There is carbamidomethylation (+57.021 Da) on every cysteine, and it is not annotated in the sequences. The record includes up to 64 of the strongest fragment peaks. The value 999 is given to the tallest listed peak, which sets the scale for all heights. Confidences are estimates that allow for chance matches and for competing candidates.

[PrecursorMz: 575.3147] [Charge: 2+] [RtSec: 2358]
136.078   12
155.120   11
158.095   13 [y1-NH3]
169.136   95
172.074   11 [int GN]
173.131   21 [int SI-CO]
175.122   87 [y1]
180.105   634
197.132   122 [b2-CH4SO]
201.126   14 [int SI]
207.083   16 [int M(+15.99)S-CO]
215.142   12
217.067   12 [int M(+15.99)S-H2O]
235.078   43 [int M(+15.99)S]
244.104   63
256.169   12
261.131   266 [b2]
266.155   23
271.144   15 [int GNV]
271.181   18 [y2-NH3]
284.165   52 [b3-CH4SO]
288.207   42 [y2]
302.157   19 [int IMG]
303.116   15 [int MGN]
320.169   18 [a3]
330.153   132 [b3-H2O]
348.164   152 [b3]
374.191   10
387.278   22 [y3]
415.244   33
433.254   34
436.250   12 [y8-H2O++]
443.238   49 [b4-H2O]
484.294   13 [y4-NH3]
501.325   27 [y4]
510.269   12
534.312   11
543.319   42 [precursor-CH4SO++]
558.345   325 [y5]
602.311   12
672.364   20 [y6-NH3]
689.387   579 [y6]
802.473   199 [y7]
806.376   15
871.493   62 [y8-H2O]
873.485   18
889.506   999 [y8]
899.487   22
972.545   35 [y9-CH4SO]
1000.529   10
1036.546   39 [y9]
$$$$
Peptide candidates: {"LM(+15.99)SIMGNVLR": "high"}
Molecular formula: C48H88N14O14S2; Calculated mass: 1148.6046 Da; Intensity explained: 77%; Bonds covered: 9 of 9; Neutral mass: 1148.615 Da

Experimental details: The sample was obtained from Homo sapiens. Enzyme: trypsin. Which fragmentation method? HCD.